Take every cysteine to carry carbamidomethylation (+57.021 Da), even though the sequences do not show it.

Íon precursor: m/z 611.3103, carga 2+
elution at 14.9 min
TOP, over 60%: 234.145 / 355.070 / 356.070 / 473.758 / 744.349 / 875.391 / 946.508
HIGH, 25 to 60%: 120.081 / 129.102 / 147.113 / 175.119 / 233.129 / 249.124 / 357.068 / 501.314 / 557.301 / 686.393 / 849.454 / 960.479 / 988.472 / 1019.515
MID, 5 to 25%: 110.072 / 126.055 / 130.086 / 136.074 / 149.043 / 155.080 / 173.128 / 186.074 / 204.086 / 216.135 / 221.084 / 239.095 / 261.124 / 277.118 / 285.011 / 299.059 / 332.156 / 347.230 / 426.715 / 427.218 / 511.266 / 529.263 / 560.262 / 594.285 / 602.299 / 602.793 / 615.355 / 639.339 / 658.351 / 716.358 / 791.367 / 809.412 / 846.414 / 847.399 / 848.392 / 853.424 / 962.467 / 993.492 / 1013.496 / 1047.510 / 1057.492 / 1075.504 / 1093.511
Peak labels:
129.102: y1-H2O
130.086: y1-NH3
147.113: y1
216.135: y2-H2O
234.145: y2
347.230: y3
602.299: p-H2O 2+
602.793: p-NH3 2+
716.358: a6
744.349: b6
847.399: a7
875.391: b7
960.479: a8
988.472: b8
1047.510: a9
1057.492: b9-H2O
1075.504: b9
Likeliest peptide: LRDTEEMLSK
Reliability: 0.90
Next best: none close
Modified residues: none; Elemental formula: C50H88N14O19S; Bonds covered: 4 of 9; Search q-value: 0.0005; Protein: CHMP4B protein (CHMP4B, Q08E32); Protein positions: 29-38; Precursor neutral mass: 1220.606 Da

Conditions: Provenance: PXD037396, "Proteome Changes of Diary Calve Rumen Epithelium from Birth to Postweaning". Sample origin: Bos taurus. The digestion used trypsin. Fragment spectra were generated by HCD and measured on Q Exactive HF.